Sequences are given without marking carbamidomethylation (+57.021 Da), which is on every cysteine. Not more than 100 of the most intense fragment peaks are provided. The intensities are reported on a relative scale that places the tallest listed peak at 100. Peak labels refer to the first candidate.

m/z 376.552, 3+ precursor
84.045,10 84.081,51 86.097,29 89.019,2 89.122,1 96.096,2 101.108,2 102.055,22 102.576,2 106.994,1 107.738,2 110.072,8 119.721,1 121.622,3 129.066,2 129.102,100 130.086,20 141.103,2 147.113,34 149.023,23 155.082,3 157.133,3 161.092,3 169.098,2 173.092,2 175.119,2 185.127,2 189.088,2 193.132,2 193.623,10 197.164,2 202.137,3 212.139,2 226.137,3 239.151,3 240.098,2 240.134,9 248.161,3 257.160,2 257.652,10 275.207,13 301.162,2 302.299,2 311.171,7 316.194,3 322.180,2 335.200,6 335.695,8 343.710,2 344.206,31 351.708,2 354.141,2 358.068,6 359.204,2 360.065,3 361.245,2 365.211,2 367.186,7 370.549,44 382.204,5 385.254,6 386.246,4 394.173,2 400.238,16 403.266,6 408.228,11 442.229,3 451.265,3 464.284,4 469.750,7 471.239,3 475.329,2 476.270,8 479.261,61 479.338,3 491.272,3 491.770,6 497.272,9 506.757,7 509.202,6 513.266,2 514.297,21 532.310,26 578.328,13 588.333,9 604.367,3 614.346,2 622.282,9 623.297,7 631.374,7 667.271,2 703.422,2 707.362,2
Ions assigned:
147.113 y1 +K
275.207 y2 +K
403.266 y3 +Q
202.137 y3^2
532.310 y4 +E
631.374 y5 +V
316.194 y5^2
351.708 y6^2 +A
400.238 y7^2 +P
464.284 y8^2 +K
497.272 b5
491.272 b9^2
129.102 y1-H2O
130.086 y1-NH3
385.254 y3-H2O
386.246 y3-NH3
193.623 y3-NH3^2
514.297 y4-H2O
257.652 y4-H2O^2
614.346 y5-NH3
311.171 b3-H2O
408.228 b4-H2O
479.261 b5-H2O
240.134 b5-H2O^2
578.328 b6-H2O
707.362 b7-H2O
102.055 a1
173.092 a2
370.549 precursor-H2O^3
141.103 PA-CO internal
169.098 PA internal
257.160 QK internal
84.045 imm(E-H2O)
84.081 imm(K-NH3)
101.108 imm(K)
Top hit: EAKPAVEQKK (confidence 99%)
Chemical formula: C49H86N14O16
Cleavages seen: 8 of 9
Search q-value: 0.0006
Neutral mass: 1126.634 Da

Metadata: The proteins underwent trypsin digestion.